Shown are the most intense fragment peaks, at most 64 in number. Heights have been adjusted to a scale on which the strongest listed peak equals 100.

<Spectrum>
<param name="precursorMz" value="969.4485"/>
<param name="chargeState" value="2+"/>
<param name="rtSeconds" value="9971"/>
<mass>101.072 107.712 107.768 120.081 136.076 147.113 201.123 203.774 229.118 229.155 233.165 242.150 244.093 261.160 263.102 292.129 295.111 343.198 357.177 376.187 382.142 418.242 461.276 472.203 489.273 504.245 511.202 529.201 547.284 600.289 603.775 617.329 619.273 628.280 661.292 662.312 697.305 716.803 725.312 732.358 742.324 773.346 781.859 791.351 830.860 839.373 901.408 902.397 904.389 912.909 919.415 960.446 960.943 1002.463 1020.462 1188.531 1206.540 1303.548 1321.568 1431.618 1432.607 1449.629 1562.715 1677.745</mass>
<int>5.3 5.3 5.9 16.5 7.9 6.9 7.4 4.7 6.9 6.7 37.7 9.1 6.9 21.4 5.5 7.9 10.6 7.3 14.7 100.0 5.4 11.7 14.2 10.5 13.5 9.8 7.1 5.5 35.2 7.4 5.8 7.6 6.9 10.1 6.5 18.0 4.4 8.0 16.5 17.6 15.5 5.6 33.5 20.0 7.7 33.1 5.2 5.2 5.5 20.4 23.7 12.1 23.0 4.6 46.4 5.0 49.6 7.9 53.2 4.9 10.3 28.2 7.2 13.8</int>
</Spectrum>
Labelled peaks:
147.113,y1 +K
418.242,y3 +RD
547.284,y4 +E
662.312,y5 +D
791.351,y6 +E
919.415,y7 +Q
1020.462,y8 +T
1206.540,y9 +W
603.775,y9^2
1321.568,y10 +D
661.292,y10^2
1449.629,y11 +Q
725.312,y11^2
1562.715,y12 +L
781.859,y12^2
1677.745,y13 +D
839.373,y13^2
912.909,y14^2 +F
261.160,b2 +IF
376.187,b3 +D
489.273,b4 +L
617.329,b5 +Q
732.358,b6 +D
773.346,y6-18
1188.531,y9-18
1303.548,y10-18
1431.618,y11-18
1432.607,y11-17
716.803,y11-17^2
830.860,y13-17^2
904.389,y14-17^2
901.408,b7-17
1002.463,b8-17
233.165,a2
461.276,a4
960.446,precursor-18^2
960.943,precursor-17^2
201.123,DL-28 internal
229.118,DL internal
242.150,LQ internal
244.093,QD internal
263.102,FD internal
357.177,DLQ internal
472.203,DLQD internal
504.245,FDLQ internal
101.072,immonium Q
120.081,immonium F
Best hit: IFDLQDWTQEDERDK (prob. 99%)
Mods: none
Molecular formula: C84H124N22O31
Monoisotopic mass: 1936.8803 Da
Error: +1.1 ppm
Explained intensity: 87%
Backbone bonds with an ion: 13 of 14
Organism: Homo sapiens
Observed mass: 1936.882 Da

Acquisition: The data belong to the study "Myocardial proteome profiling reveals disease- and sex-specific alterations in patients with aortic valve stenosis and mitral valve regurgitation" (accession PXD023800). Organism: Homo sapiens. Left ventricular myocardial biopsies from patients with aortic valve stenosis, mitral valve regurgitation and healthy donor hearts were profiled by label-free proteomics to find disease- and sex-specific protein changes. Individual samples were measured on an Orbitrap Fusion, and a pooled reference peptide mix from all groups was measured on a Q Exactive HF-X. Experimental condition: run type: pooled QC; method: Q Exactive HF-X, label-free data-dependent acquisition, unfractionated. Cleavage enzyme: trypsin. The data were collected using HCD fragmentation.